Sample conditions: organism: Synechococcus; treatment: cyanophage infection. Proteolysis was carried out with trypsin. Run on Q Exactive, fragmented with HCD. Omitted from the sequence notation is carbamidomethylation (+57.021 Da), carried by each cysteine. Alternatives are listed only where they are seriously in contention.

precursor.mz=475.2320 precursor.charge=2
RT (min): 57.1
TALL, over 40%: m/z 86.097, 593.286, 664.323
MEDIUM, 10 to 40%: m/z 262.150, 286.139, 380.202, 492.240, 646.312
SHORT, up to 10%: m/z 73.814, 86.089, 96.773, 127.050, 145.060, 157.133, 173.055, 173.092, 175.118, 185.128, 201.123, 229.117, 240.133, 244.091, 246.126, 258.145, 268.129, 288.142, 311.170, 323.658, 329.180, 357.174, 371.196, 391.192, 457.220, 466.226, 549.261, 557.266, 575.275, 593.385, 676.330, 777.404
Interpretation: GDLATTESR [99%]
PTMs: none | Molecular formula: C37H64N12O17 | Calculated mass: 948.4512 Da | Precursor mass error: -1.9 ppm | Cleavages seen: 7 of 8 | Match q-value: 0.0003 | Neutral mass: 948.449 Da
Fragment ions:
175.118,y1
262.150,y2
391.192,y3
492.240,y4
593.286,y5
664.323,y6
777.404,y7
173.055,b2
286.139,b3
357.174,b4
575.275,y5-H2O
288.142,y5-H2O++
646.312,y6-H2O
323.658,y6-H2O++
380.202,y7-H2O++
268.129,b3-H2O
145.060,a2
258.145,a3
329.180,a4
466.226,precursor-H2O++
157.133,int(LA-CO)
173.092,int(AT)
185.128,int(LA)
201.123,int(DL-CO)
229.117,int(DL)
86.097,L/I immonium